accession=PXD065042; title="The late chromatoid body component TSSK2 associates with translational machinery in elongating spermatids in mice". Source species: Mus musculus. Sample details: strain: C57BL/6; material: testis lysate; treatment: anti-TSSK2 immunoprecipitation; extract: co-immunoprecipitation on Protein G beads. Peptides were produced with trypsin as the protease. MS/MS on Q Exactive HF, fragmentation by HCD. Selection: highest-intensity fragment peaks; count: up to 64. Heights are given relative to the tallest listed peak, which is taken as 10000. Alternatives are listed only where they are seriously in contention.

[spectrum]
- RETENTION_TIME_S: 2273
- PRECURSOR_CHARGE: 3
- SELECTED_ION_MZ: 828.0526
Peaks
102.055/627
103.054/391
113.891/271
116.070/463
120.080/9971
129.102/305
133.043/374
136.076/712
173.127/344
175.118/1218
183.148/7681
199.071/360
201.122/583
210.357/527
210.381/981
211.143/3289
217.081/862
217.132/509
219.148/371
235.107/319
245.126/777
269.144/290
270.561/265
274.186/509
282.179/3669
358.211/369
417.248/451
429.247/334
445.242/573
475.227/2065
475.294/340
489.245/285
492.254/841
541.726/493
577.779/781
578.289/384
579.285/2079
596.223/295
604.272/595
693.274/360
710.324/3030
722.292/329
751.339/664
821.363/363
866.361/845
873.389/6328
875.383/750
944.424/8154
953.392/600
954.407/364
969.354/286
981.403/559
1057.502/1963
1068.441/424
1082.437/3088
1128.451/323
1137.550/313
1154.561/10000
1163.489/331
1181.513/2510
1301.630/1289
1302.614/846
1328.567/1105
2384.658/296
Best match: LSC(cam)KDFDSEVFPIAYMSW(diox)VR
Probability: 0.90
Modifications: carbamidomethylation on C3 and dioxidation on W18
Formula: C112H164N26O34S2
Calculated mass: 2481.1345 Da
Bond coverage: 17 of 19
Species: Mus musculus
Observed mass: 2481.136 Da
Order not shown by the fragments: L1-S2, C3-K4
Interpreted peaks: 102.06 (immonium E) | 120.08 (immonium F) | 133.04 (immonium C(cam)) | 136.08 (immonium Y) | 173.13 (a2) | 175.12 (y1) | 183.15 (internal PI-CO) | 199.07 (internal SE-H2O) | 201.12 (b2) | 211.14 (internal PI) | 217.08 (internal SE) | 235.11 (internal AY) | 245.13 (b4(2+)) | 274.19 (y2) | 282.18 (internal PIA) | 358.21 (internal FPI) | 429.25 (internal FPIA) | 445.24 (internal PIAY) | 475.23 (y3-NH3) | 489.25 (b4) | 492.25 (y3) | 541.73 (b9(2+)) | 577.78 (y9(2+)) | 579.29 (y4) | 604.27 (b5) | 710.32 (y5) | 751.34 (b6) | 866.36 (b7) | 873.39 (y6) | 944.42 (y7) | 953.39 (b8) | 1057.50 (y8) | 1082.44 (b9) | 1154.56 (y9) | 1163.49 (b10-H2O) | 1181.51 (b10) | 1301.63 (y10) | 1328.57 (b11)